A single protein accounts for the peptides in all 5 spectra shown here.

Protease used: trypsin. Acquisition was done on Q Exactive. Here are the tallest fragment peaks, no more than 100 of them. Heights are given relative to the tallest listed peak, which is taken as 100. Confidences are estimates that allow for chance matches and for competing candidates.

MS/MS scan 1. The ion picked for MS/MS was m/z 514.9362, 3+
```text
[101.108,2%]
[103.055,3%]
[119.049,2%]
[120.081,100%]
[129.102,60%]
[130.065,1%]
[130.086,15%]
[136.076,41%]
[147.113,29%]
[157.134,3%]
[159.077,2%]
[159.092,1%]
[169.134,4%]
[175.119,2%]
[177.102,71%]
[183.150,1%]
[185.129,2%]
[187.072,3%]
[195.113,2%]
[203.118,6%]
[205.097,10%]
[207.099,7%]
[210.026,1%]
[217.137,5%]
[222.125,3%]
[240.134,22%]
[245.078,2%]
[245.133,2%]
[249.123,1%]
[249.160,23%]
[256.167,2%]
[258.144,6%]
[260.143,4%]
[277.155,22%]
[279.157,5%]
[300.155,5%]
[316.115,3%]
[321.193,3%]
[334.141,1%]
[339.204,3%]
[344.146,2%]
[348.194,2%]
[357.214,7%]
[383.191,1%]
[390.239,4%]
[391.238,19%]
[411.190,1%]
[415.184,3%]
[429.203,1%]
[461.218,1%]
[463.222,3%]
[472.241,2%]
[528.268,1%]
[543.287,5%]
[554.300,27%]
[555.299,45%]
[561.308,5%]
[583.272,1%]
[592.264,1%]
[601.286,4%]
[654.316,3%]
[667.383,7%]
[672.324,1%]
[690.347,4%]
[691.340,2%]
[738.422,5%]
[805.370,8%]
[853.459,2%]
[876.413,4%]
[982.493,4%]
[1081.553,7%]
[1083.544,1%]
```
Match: GFEKVEDALYLMK - very high
Annotation: 147.113 -> y1, 391.238 -> y3, 554.300 -> y4, 667.383 -> y5, 738.422 -> y6, 853.459 -> y7, 982.493 -> y8, 1081.553 -> y9, 205.097 -> b2, 334.141 -> b3, 561.308 -> b5, 690.347 -> b6, 805.370 -> b7, 876.413 -> b8, 129.102 -> y1-H2O, 130.086 -> y1-NH3, 260.143 -> y2-H2O, 543.287 -> b5-H2O, 177.102 -> a2, 157.134 -> int. AL-CO, 159.077 -> int. DA-CO, 185.129 -> int. AL, 187.072 -> int. DA, 217.137 -> int. LM-CO, 240.134 -> int. EK-H2O, 245.078 -> int. ED, 245.133 -> int. LM, 249.160 -> int. LY-CO, 258.144 -> int. EK, 277.155 -> int. LY, 300.155 -> int. DAL, 316.115 -> int. EDA, 339.204 -> int. EKV-H2O, 344.146 -> int. VED, 348.194 -> int. ALY, 357.214 -> int. EKV, 390.239 -> int. LYL, 415.184 -> int. VEDA, 463.222 -> int. DALY, 472.241 -> int. KVED, 101.108 -> imm(K), 120.081 -> imm(F), 136.076 -> imm(Y)

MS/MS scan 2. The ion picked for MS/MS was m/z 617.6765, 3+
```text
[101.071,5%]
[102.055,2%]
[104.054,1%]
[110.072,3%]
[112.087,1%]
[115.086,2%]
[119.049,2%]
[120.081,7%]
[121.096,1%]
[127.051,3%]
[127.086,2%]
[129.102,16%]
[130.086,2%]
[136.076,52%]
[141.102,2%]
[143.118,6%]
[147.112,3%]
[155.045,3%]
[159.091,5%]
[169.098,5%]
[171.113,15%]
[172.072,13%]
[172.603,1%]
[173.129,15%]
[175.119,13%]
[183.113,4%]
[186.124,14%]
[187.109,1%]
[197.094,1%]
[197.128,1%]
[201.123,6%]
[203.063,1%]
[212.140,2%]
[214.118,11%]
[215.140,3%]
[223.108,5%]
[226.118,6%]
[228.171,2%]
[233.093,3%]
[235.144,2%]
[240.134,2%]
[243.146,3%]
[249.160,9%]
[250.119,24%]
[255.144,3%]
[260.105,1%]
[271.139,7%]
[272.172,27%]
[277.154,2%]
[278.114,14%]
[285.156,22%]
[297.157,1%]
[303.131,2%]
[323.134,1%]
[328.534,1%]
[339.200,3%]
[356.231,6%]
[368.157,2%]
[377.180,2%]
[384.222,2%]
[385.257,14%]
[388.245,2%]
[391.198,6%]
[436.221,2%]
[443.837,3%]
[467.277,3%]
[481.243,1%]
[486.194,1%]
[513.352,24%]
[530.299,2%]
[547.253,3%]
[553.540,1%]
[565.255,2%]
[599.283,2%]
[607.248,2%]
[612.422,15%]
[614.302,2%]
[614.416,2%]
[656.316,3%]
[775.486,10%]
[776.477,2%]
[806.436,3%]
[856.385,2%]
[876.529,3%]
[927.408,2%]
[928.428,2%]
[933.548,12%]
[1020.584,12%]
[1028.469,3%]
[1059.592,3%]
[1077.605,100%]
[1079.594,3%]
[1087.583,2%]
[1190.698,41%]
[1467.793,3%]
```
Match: IGNVNYLGSGTYVKIPR - very high
Annotation: 175.119 -> y1, 272.172 -> y2, 385.257 -> y3, 513.352 -> y4, 612.422 -> y5, 775.486 -> y6, 388.245 -> y6^2, 876.529 -> y7, 933.548 -> y8, 467.277 -> y8^2, 1020.584 -> y9, 1077.605 -> y10, 1190.698 -> y11, 1467.793 -> y13, 171.113 -> b2, 285.156 -> b3, 384.222 -> b4, 255.144 -> y2-NH3, 1059.592 -> y10-H2O, 530.299 -> y10-H2O^2, 481.243 -> b5-NH3, 143.118 -> a2, 356.231 -> a4, 172.072 -> int. GN, 186.124 -> int. NV-CO, 214.118 -> int. NV, 228.171 -> int. VK, 249.160 -> int. YL-CO, 250.119 -> int. NY-CO, 271.139 -> int. GNV, 277.154 -> int. YL, 278.114 -> int. NY, 303.131 -> int. GSGT, 377.180 -> int. VNY, 391.198 -> int. NYL, 112.087 -> imm(R-NH3), 136.076 -> imm(Y)

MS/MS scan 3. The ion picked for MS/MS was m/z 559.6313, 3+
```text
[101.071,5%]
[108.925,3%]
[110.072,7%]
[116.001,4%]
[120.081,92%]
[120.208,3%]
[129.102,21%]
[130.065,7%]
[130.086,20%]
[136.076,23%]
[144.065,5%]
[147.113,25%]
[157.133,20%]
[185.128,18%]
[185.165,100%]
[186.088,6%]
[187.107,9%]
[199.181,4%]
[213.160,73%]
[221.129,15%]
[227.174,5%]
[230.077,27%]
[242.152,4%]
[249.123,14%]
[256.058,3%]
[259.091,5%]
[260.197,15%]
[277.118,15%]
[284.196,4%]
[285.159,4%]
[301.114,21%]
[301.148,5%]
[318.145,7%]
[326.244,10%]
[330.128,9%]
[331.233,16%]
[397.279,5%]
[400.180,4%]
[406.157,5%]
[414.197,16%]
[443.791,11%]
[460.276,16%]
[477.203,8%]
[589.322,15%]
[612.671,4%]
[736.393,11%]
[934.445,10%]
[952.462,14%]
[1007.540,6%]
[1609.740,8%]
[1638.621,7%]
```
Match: VIIAGGDVDTFEEAIK - very high
Annotation: 147.113 -> y1, 260.197 -> y2, 331.233 -> y3, 460.276 -> y4, 589.322 -> y5, 736.393 -> y6, 952.462 -> y8, 213.160 -> b2, 326.244 -> b3, 397.279 -> b4, 129.102 -> y1-H2O, 130.086 -> y1-NH3, 934.445 -> y8-H2O, 185.165 -> a2, 157.133 -> int. IA-CO, 185.128 -> int. IA, 186.088 -> int. AGG, 199.181 -> int. II-CO, 221.129 -> int. TF-CO, 227.174 -> int. II, 230.077 -> int. GGD, 242.152 -> int. IAG, 249.123 -> int. TF, 259.091 -> int. EE, 277.118 -> int. FE, 301.114 -> int. AGGD, 330.128 -> int. DVD, 120.081 -> imm(F)

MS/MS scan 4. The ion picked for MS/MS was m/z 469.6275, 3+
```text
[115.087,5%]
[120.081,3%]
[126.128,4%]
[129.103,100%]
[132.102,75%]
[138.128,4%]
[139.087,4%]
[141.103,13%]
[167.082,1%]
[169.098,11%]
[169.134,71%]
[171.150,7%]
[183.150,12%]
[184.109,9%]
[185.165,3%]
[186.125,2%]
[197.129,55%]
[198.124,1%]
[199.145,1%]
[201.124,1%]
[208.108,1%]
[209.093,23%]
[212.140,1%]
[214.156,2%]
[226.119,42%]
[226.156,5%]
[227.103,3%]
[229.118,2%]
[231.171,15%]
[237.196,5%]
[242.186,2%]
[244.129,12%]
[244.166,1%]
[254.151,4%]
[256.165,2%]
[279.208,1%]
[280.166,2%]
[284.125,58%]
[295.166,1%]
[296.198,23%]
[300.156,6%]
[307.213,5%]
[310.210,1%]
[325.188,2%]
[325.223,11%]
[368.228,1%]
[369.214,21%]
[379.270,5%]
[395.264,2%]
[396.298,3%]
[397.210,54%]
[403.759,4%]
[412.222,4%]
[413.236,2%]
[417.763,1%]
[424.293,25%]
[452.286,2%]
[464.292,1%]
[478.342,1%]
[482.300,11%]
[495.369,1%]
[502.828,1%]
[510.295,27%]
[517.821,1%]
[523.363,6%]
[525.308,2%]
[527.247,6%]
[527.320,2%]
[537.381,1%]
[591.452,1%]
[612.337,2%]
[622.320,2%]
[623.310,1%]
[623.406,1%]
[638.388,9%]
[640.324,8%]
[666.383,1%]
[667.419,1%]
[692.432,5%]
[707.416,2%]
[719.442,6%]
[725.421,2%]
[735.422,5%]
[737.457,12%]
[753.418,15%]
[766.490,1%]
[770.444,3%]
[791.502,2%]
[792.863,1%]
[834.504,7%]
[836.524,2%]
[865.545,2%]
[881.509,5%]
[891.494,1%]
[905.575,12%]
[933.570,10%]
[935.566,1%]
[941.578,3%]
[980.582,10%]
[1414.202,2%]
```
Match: DKPADLIKPVVVI - very high
Annotation: 132.102 -> y1, 231.171 -> y2, 244.129 -> b2, 412.222 -> b4, 527.247 -> b5, 753.418 -> b7, 881.509 -> b8, 638.388 -> b12^2, 226.119 -> b2-H2O, 227.103 -> b2-NH3, 622.320 -> b6-H2O, 623.310 -> b6-NH3, 725.421 -> a7, 284.125 -> int. PAD, 296.198 -> int. PVV, 300.156 -> int. ADL, 325.223 -> int. KPV, 395.264 -> int. PVVV, 397.210 -> int. PADL, 424.293 -> int. KPVV, 510.295 -> int. PADLI

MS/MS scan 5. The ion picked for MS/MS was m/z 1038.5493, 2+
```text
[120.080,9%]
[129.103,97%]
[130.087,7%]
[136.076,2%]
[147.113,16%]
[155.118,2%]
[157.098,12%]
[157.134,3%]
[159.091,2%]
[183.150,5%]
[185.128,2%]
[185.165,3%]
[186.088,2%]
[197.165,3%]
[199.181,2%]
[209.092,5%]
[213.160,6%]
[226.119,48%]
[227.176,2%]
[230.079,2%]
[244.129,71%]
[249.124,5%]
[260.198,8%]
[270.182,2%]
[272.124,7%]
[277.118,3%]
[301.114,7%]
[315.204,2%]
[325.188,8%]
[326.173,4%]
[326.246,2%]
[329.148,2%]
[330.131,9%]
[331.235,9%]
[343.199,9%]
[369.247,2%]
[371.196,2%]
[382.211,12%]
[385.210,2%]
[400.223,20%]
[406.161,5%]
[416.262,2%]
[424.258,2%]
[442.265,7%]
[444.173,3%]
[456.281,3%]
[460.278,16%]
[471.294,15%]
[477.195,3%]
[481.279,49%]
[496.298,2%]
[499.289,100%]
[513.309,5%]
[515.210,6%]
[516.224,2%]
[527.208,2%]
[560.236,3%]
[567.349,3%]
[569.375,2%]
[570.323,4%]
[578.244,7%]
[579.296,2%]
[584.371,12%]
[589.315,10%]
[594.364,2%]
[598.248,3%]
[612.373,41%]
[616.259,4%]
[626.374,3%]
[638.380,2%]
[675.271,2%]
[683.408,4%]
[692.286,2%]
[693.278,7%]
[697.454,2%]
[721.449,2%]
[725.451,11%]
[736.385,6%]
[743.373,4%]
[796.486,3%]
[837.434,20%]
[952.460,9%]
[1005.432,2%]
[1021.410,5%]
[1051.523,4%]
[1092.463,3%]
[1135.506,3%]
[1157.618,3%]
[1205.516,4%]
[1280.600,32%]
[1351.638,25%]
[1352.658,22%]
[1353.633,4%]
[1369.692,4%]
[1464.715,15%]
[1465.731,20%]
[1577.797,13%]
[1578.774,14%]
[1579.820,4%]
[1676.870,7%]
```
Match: GVDKVIIAGGDVDTFEEAIK - very high
Annotation: 147.113 -> y1, 260.198 -> y2, 331.235 -> y3, 460.278 -> y4, 589.315 -> y5, 736.385 -> y6, 837.434 -> y7, 952.460 -> y8, 1051.523 -> y9, 1280.600 -> y12, 1351.638 -> y13, 1464.715 -> y14, 1577.797 -> y15, 1676.870 -> y16, 157.098 -> b2, 272.124 -> b3, 400.223 -> b4, 499.289 -> b5, 612.373 -> b6, 725.451 -> b7, 796.486 -> b8, 130.087 -> y1-NH3, 442.265 -> y4-H2O, 382.211 -> b4-H2O, 481.279 -> b5-H2O, 594.364 -> b6-H2O, 129.103 -> a2, 244.129 -> a3, 471.294 -> a5, 157.134 -> int. IA-CO, 185.128 -> int. IA, 185.165 -> int. VI-CO, 186.088 -> int. AGG, 199.181 -> int. II-CO, 213.160 -> int. VI, 227.176 -> int. II, 230.079 -> int. GGD, 249.124 -> int. TF, 277.118 -> int. FE, 301.114 -> int. AGGD, 326.246 -> int. VII, 329.148 -> int. GGDV, 330.131 -> int. DVD, 343.199 -> int. VDK, 406.161 -> int. FEE, 456.281 -> int. DKVI, 477.195 -> int. FEEA, 120.080 -> imm(F), 1465.731 -> y14 isotope

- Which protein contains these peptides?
  NAD(P)-dependent alcohol dehydrogenase (adh, A0A0B7H1Q9, Treponema phagedenis).

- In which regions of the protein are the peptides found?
  GVDKVIIAGGDVDTFEEAIK (235-254), VIIAGGDVDTFEEAIK (239-254), IGNVNYLGSGTYVKIPR (262-278), GFEKVEDALYLMK (326-338), DKPADLIKPVVVI (339-351).

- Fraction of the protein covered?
  63 out of 351 residues (18%).